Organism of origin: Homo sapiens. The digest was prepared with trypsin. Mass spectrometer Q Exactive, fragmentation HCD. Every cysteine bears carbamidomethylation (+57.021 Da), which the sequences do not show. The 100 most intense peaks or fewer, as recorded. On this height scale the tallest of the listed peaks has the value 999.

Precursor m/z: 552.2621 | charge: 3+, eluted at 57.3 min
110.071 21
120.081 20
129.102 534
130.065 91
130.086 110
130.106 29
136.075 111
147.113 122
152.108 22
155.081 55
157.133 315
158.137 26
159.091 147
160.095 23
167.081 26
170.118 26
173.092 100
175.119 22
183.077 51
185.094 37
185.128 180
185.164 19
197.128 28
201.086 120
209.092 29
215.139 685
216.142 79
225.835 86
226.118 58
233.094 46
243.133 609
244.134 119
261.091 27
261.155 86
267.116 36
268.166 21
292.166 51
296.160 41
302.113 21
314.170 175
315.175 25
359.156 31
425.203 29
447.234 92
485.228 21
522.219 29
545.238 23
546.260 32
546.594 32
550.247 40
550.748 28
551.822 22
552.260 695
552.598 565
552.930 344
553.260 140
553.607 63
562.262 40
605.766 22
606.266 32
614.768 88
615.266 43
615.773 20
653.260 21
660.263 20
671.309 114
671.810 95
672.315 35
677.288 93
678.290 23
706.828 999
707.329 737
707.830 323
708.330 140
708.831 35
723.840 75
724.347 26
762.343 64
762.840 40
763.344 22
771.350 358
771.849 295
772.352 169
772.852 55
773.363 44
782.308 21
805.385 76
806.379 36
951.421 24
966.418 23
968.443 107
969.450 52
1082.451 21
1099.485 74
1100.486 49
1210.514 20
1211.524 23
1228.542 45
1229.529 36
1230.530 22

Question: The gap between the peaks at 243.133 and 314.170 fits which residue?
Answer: The two peaks differ by 71.037; this matches alanine (A), residue mass 71.037.

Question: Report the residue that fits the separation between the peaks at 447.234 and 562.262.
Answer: The separation is 115.028, consistent with aspartate (D) at residue mass 115.027.

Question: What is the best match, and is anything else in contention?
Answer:
* LEALEMYKDDWNK 99%

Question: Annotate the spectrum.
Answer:
y1 147.113
y2 261.155
y3 447.234
y4 562.262
y5 677.288
y6 805.385
y7 968.443
y8 1099.485
y8²⁺ 550.247
y9²⁺ 614.768
y10²⁺ 671.309
y11²⁺ 706.828
y12²⁺ 771.350
b2 243.133
b3 314.170
y1-H2O 129.102
y1-NH3 130.086
y4-NH3 545.238
y5-NH3 660.263
y7-NH3 951.421
y8-NH3 1082.451
y9-H2O 1210.514
y9-H2O²⁺ 605.766
y12-H2O²⁺ 762.343
b3-H2O 296.160
a2 215.139
parent-H2O³⁺ 546.260
parent³⁺ 552.260
int. AL-CO 157.133
int. EA-CO 173.092
int. EA-H2O 183.077
int. AL 185.128
int. EA 201.086
int. EM-CO 233.094
int. EM 261.091
int. YK 292.166
int. DW 302.113
int. KDD 359.156
int. YKDD 522.219
immonium Y 136.075
immonium W 159.091
y1-H2O isotope 130.106
int. AL-CO isotope 158.137
immonium W isotope 160.095
a2 isotope 216.142
b2 isotope 244.134
b3 isotope 315.175
parent-H2O³⁺ isotope 546.594
y8²⁺ isotope 550.748
parent³⁺ isotope 552.598
parent³⁺ 2nd isotope 552.930
parent³⁺ 3rd isotope 553.260
y9-H2O²⁺ isotope 606.266
y9²⁺ isotope 615.266
y10²⁺ isotope 671.810
y10²⁺ 2nd isotope 672.315
y5 isotope 678.290
y11²⁺ isotope 707.329
y11²⁺ 2nd isotope 707.830
y11²⁺ 3rd isotope 708.330
y12-H2O²⁺ isotope 762.840
y12-H2O²⁺ 2nd isotope 763.344
y12²⁺ isotope 771.849
y12²⁺ 2nd isotope 772.352
y12²⁺ 3rd isotope 772.852
y7 isotope 969.450
y8 isotope 1100.486
y9-H2O isotope 1211.524

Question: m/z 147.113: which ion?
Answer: The annotation at m/z 147.113 is y1, which stands for the last residue (K), charge 1+.